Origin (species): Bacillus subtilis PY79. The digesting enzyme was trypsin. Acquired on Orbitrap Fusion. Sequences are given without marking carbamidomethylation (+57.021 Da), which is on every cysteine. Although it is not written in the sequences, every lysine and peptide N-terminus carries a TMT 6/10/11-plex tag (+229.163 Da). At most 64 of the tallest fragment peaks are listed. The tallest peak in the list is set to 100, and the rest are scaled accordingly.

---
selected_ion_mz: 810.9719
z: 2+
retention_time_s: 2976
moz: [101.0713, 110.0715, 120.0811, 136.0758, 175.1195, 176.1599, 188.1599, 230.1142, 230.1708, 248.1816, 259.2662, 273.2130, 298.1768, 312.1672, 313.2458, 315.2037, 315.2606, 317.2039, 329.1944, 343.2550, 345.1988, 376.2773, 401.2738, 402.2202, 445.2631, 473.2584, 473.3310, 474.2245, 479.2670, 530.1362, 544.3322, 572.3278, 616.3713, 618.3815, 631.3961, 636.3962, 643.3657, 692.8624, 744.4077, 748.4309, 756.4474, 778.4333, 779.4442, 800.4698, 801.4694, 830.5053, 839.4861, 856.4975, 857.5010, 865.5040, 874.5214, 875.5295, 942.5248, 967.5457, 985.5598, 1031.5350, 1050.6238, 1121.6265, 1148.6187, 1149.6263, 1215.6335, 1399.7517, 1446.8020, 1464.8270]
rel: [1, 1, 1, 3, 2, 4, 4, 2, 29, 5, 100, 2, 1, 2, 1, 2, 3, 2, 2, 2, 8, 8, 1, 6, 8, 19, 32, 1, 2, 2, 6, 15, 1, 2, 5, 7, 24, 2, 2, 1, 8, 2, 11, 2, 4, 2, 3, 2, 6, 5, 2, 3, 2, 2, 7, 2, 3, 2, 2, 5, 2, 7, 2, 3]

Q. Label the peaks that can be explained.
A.
y2: 473.33
cleaved tag: 230.17
b5: 643.37
b3: 473.26
b4: 572.33
y1: 376.28
a3: 445.26
b6: 756.45
b1: 345.20
b8: 985.56
y3: 636.40
b7: 857.50
b2: 402.22
a4: 544.33
y5: 865.50
b7-H2O: 839.49
immonium Y: 136.08
b8-H2O: 967.55
TQ internal: 230.11
b9: 1148.62
y3-H2O: 618.38
a1: 317.20
immonium Q: 101.07

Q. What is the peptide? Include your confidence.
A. DGAVALTQYPK (99%)

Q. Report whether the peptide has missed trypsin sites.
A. It has none.

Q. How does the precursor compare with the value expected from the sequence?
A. Theory gives m/z 810.9717; the error is then +0.2 ppm.